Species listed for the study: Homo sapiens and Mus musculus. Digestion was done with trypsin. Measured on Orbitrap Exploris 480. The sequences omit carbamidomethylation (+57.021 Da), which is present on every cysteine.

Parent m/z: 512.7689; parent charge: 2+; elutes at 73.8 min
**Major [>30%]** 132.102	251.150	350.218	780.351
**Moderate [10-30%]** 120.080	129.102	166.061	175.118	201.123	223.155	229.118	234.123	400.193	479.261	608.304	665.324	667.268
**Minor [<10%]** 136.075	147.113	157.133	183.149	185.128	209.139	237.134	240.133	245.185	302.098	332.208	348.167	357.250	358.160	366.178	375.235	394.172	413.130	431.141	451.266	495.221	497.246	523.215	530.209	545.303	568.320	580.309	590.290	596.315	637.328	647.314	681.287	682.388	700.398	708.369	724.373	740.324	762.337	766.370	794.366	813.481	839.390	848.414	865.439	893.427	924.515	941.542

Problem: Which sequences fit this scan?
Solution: LHVEEGDIL
Reliability: 99%

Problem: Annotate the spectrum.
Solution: y1 = 132.102; int VE-CO = 201.123; int HV-CO = 209.139; a2 = 223.155; int VE = 229.118; int HV = 237.134; b4^2 = 240.133; y2 = 245.185; b2 = 251.150; int EGD = 302.098; b3-H2O = 332.208; int HVE-H2O = 348.167; b3 = 350.218; int VEE = 358.160; int HVE = 366.178; int EEGD = 431.141; a4 = 451.266; b4 = 479.261; int HVEE = 495.221; a5 = 580.309; b5-H2O = 590.290; b5 = 608.304; a6 = 637.328; b6-H2O = 647.314; b6 = 665.324; b7-H2O = 762.337; b7 = 780.351; a8 = 865.439; b8 = 893.427

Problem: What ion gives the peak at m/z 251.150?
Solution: You are looking at b2 at m/z 251.150, which corresponds to the first 2 residues (LH), charge 1+.

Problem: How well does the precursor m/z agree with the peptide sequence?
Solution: m/z calculated: 512.7691. Resulting error: -0.4 ppm.

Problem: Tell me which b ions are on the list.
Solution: b2, b3, b4, b5, b6, b7 and b8.